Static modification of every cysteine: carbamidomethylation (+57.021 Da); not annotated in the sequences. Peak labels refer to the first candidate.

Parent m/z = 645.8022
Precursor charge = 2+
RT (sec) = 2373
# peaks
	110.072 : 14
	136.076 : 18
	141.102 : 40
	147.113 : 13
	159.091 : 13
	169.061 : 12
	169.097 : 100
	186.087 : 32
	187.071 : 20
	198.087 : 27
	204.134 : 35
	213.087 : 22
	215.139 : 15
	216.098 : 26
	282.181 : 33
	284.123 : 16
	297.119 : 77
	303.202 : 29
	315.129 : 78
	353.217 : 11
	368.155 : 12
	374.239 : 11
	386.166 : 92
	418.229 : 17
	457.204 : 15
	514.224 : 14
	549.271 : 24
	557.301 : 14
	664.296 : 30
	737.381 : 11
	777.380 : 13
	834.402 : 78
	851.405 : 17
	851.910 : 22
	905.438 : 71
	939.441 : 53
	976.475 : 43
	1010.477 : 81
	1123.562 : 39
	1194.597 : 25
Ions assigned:
y1+ 147.113
b2-H2O+ 169.061
b2+ 187.071
int. SQ-H2O 198.087
y2+ 204.134
int. SQ 216.098
b3-H2O+ 297.119
y3+ 303.202
b3+ 315.129
b4-H2O+ 368.155
b4+ 386.166
y4+ 418.229
b5+ 457.204
b6+ 514.224
y5+ 549.271
y6+ 664.296
y7+ 777.380
y8+ 834.402
y9+ 905.438
y10+ 976.475
Best hit: [Acetyl]-GSQAAGLDMDVGK 99%
Elemental formula: C52H87N15O21S; Precursor mass error: -1.8 ppm; Intensity explained: 55%; Bonds covered: 11 of 12; Taxon: Homo sapiens; Order not fixed by the main ion series: G1-S2
Looks chimeric with: PAIASDESFGAVK, 2+, precursor 646.33. Ions: b2+ 169.097, b3+ 282.181, b4+ 353.217, y4+ 374.239, y7+ 737.381, y9+ 939.441, y10+ 1010.477, y11+ 1123.562, y12+ 1194.597

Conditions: The sample was sourced from Homo sapiens. Fragmentation | HCD.